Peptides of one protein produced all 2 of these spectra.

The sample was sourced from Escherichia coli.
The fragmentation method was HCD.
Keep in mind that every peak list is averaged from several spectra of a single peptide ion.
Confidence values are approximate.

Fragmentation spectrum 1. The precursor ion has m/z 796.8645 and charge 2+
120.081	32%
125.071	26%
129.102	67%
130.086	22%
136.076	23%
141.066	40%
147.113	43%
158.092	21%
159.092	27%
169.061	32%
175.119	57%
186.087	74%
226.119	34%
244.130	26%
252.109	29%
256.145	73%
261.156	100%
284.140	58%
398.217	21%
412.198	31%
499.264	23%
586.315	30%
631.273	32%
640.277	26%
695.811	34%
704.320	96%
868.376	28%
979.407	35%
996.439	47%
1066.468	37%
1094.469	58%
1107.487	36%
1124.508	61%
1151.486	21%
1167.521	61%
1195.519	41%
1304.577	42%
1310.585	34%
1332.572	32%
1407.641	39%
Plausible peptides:
- ANPWQQFAETHNK + a sodium ion in place of a proton (+21.982 Da) (site open) (confidence 99%)
Explained peaks: immonium F = 120.081, y1-H2O+ = 129.102, y1-NH3+ = 130.086, y1+ = 147.113, a2+ = 158.092, immonium W = 159.092, b2-NH3+ = 169.061, b2+ = 186.087, y2-NH3+ = 244.130, int. HN = 252.109, int. PW-CO = 256.145, y2+ = 261.156, int. PW = 284.140, y3+ = 398.217, int. PWQ = 412.198, y4+ = 499.264, y11-NH3++ = 695.811, y11++ = 704.320, y8+ = 996.439, a9+ = 1066.468, b9+ = 1094.469, y9-NH3+ = 1107.487, y9+ = 1124.508, a10+ = 1167.521, b10+ = 1195.519, a11+ = 1304.577, y10+ = 1310.585, b11+ = 1332.572, y11+ = 1407.641

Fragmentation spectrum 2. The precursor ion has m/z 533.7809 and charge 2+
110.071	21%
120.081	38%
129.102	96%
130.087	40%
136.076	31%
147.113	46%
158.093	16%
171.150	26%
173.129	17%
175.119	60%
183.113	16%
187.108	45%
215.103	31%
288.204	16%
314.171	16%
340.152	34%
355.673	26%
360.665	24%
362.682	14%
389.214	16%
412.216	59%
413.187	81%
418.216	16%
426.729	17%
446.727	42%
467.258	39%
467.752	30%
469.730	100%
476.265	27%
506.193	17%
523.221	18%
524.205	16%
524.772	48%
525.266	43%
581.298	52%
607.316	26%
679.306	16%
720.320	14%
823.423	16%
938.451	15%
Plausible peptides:
- DVVLVDAGLK with a potassium ion in place of a proton (+37.956 Da) (unlocalised) (confidence 99%)
Explained peaks: y1-H2O+ = 129.102, y1-NH3+ = 130.087, y1+ = 147.113, a2+ = 187.108, b2+ = 215.103, b3+ = 314.171, y8-NH3++ = 418.216, y8++ = 426.729, y9-H2O++ = 467.258, y9-NH3++ = 467.752, y9++ = 476.265, y5-H2O+ = 523.221, y5-NH3+ = 524.205, p-H2O++ = 524.772, p-NH3++ = 525.266, b6+ = 679.306

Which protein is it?
Small ribosomal subunit protein bS1 (rpsA, P0AG67).

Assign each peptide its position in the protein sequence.
DVVLVDAGLK (34-43), ANPWQQFAETHNK (351-363).

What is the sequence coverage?
23 of its 557 residues (4%).